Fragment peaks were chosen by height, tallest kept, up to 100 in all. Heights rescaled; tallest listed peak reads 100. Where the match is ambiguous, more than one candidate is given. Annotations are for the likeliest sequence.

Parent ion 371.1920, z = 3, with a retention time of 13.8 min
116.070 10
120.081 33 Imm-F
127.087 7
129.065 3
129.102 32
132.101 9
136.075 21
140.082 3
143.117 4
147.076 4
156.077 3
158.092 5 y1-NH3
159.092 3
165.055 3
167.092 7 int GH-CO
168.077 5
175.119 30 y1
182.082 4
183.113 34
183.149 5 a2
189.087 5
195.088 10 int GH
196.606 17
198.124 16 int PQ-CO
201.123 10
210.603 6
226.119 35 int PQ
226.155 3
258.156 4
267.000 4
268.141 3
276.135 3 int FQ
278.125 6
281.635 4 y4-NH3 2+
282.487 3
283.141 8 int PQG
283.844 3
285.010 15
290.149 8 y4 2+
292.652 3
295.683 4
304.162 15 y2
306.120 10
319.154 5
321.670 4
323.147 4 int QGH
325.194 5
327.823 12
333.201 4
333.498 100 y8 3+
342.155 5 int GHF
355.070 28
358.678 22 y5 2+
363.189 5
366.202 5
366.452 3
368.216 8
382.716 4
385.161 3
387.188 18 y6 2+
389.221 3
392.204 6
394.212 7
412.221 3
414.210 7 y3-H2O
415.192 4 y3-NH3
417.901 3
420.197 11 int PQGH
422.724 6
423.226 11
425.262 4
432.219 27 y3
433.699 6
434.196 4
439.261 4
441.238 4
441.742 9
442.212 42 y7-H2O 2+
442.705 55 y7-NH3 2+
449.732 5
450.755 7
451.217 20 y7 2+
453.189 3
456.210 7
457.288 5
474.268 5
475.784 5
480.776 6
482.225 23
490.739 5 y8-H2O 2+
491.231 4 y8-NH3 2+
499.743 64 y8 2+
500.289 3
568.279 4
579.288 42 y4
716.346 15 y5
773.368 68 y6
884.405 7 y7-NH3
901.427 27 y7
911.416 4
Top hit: LPQGHFQER
Confidence in the match: 99%
Modified residues: none | Formula: C49H74N16O14 | Calculated mass: 1110.5570 Da | Mass error: -2.6 ppm | Matched intensity: 60% | Cleavages seen: 8 of 8

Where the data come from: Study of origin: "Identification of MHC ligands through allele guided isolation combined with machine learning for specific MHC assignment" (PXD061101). The origin of the sample is Homo sapiens. The study tests how the acetonitrile concentration used to elute MHC class I ligands from C18 cartridges changes which ligands are recovered, including modified peptides and allele-specific ligands. Immunoprecipitated MHC eluates from one cell line lysate were split and eluted with 5%, 20%, 35%, 50% acetonitrile or a sequential mix. The data also support a new MHC class I ligand prediction algorithm. Sample conditions: strain: LP-1; material: cell line MHC class I immunopeptides; extract: 35% acetonitrile C18 elution. Measurement was carried out with no protease digestion. Spectra from Q Exactive, fragmentation method HCD.